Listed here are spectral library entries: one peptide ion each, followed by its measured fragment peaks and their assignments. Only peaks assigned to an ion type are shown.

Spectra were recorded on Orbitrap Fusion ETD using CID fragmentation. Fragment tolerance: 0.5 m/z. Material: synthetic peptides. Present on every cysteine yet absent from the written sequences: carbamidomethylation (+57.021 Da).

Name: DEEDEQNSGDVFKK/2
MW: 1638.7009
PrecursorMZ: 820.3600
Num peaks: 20
422.24 170 y3
489.24 129 b4
521.43 381 y4
576.25 292 y10 2+
618.22 142 b5
633.94 463 y11 2+
689.46 295 y12-H2O 2+
693.46 220 y6
698.41 376 y12 2+
754.04 324 y13-H2O 2+
762.87 889 y13 2+
780.37 365 y7
781.33 166 y7 M+1
811.04 999 parent-H2O 2+
894.47 343 y8
1005.45 252 y9-NH3
1006.46 167 y9-NH3 M+1
1022.61 150 y9
1119.37 167 b10
1151.56 191 y10
Probability: 99%

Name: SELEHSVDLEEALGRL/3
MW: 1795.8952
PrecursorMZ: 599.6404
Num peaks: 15
345.23 569 y3
458.28 246 y4
505.70 95 b9 2+
511.26 72 y5-H2O
529.36 219 y5
530.32 67 y5 M+1
556.27 879 b15 3+
570.40 232 b10 2+
635.02 279 b11 2+
658.38 135 y6
726.79 390 b13 2+
755.65 85 b14 2+
769.53 73 y7-H2O
790.86 81 y14 2+
833.69 999 b15 2+
Probability: 99%

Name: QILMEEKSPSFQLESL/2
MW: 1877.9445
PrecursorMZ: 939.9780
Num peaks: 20
589.31 138 y5
615.33 144 b5
744.38 186 b6
819.58 131 y14 2+
830.92 384 b14 2+
855.44 146 b7-NH3
872.49 241 b7
874.59 415 b15 2+
920.42 450 y8
930.84 999 parent-H2O 2+
959.49 270 b8
1007.47 257 y9
1135.64 230 y10
1136.64 119 y10 M+1
1264.57 202 y11
1290.60 342 b11
1393.64 206 y12
1401.73 121 b12-NH3
1418.69 168 b12
1524.77 178 y13
Probability: 99%